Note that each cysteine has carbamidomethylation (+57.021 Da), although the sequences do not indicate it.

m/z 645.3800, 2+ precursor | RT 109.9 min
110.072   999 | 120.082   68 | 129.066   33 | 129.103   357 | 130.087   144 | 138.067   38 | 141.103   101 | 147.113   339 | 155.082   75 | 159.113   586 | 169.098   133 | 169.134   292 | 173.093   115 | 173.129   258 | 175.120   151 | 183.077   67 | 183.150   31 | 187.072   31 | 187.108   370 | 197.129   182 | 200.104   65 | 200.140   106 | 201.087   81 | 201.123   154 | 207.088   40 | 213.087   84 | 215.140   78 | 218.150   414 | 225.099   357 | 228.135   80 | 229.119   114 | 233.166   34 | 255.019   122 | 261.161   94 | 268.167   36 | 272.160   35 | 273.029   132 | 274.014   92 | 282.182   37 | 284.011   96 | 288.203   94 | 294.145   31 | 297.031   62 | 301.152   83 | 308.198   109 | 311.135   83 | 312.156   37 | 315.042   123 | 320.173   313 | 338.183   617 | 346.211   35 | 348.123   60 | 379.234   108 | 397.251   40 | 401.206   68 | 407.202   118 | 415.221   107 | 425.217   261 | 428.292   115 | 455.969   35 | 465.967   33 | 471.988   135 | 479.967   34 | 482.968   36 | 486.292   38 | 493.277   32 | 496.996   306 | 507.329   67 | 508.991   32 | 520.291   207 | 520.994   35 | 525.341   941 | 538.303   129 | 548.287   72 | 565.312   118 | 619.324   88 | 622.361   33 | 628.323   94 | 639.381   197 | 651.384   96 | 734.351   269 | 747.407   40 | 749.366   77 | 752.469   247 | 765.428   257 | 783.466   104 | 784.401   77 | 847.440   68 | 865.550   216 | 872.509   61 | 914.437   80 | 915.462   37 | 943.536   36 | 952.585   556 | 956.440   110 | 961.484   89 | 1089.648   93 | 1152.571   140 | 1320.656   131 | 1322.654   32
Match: SLHSIINPPIAK
Certainty: good, 90%
Modified residues: none
Molecular formula: C59H100N16O16
Calculated monoisotopic mass: 1288.7503 Da
Error: -3.8 ppm
From protein: Ribosome-releasing factor 2, mitochondrial (GFM2, Q969S9)
Residues: 58-69
Precursor neutral mass: 1288.745 Da
Stretches of unproven order: S1-L2, P9-I10
Peak annotations: 147.113 (y1), 218.150 (y2), 428.292 (y4), 525.341 (y5), 639.381 (y6), 752.469 (y7), 865.550 (y8), 952.585 (y9), 1089.648 (y10), 201.123 (b2), 338.183 (b3), 425.217 (b4), 538.303 (b5), 651.384 (b6), 765.428 (b7), 129.103 (y1-H2O), 130.087 (y1-NH3), 200.140 (y2-H2O), 622.361 (y6-NH3), 320.173 (b3-H2O), 407.202 (b4-H2O), 520.291 (b5-H2O), 173.129 (a2), 207.088 (internal HS-H2O), 225.099 (internal HS), 228.135 (internal IN), 282.182 (internal PIA), 308.198 (internal PPI), 379.234 (internal PPIA), 110.072 (H immonium)

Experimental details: Species sampled: Homo sapiens. Sample details: strain: HEK293T; material: cells; method: Q Exactive, data-dependent MS/MS. The peptides come from proteins digested with trypsin. Fragmented using HCD.